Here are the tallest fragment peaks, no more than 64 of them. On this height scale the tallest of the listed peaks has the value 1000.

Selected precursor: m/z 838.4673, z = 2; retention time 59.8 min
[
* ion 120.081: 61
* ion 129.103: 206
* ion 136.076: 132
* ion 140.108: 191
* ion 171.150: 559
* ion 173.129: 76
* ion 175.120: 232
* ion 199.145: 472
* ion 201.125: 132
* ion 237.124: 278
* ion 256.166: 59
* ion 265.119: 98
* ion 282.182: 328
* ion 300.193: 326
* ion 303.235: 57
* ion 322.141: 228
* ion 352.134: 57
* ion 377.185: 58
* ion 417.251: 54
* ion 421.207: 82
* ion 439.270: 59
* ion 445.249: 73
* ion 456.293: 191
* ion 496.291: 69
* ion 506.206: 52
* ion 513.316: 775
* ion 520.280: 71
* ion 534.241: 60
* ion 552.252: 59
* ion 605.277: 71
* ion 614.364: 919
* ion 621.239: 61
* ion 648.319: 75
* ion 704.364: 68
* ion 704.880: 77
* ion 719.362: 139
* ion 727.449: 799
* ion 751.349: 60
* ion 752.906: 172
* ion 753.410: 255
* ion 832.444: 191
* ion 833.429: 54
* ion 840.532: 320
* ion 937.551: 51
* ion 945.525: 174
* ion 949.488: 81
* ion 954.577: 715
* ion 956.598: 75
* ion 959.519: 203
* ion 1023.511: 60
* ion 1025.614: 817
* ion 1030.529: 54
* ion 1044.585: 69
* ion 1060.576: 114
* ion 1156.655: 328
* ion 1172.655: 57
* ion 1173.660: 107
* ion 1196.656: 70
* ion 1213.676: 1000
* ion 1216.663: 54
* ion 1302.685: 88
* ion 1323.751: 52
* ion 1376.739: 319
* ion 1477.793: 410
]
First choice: VVTYGMANLLTGPK[+56.0262]R
Confidence: 0.90
Competing matches: none found
Monoisotopic mass: 1674.9127 Da; Intensity explained: 76%; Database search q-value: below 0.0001; Protein match: Synaptic vesicle membrane protein VAT-1 homolog (VAT1, Q99536); Position in protein: 282-296; Protein's organism: Homo sapiens; Neutral mass: 1674.920 Da
Labelled peaks: {"Imm-Y": 136.076, "a2": 171.150, "internal VT-CO": 173.129, "y1": 175.120, "b2": 199.145, "internal VT": 201.125, "internal TY-CO": 237.124, "internal TY": 265.119, "b3-H2O": 282.182, "b3": 300.193, "internal TYG": 322.141, "internal YGM": 352.134, "internal VTYG": 421.207, "y3-NH3": 439.270, "b4-H2O": 445.249, "y3": 456.293, "y4-NH3": 496.291, "y4": 513.316, "b5": 520.280, "y5": 614.364, "y6": 727.449, "y7": 840.532, "y8-NH3": 937.551, "b9": 949.488, "y8": 954.577, "y9": 1025.614, "y10": 1156.655, "y11-NH3": 1196.656, "y11": 1213.676, "y12": 1376.739, "y13": 1477.793}

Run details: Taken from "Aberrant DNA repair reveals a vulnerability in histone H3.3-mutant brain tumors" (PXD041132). Sample origin: Homo sapiens. Sample conditions: strain: U2OS; material: cells (histone gel bands from total extract). Proteolysis: trypsin. Fragmentation: HCD; instrument: Q Exactive HF.